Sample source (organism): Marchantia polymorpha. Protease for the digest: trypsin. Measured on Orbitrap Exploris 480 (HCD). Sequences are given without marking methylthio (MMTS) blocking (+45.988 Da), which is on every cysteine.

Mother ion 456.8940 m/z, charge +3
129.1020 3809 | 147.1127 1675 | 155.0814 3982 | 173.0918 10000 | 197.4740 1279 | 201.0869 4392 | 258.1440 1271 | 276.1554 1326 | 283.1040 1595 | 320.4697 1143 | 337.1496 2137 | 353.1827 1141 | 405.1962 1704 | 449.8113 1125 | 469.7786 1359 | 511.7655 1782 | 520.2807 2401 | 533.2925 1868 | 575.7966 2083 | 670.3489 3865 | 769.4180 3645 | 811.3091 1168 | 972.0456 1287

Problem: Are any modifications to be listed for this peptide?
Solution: No.

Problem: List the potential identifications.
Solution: AEENGVVHKEEK
Confidence: 0.99
Other possibilities: nothing close

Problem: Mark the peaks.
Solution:
mz,ion
173.09,a2
201.09,b2
670.35,y5
129.10,y1-H2O
769.42,y6
520.28,y9++
575.80,y10-H2O++
533.29,y4
511.77,y9-NH3++
405.20,y3
147.11,y1
276.16,y2
258.14,y2-H2O

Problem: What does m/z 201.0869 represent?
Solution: The ion observed at m/z 201.0869 is b2. It represents the first 2 residues (AE), charge 1+.

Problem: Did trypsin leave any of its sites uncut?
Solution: Yes, 1: after K9.

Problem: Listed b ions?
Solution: b2.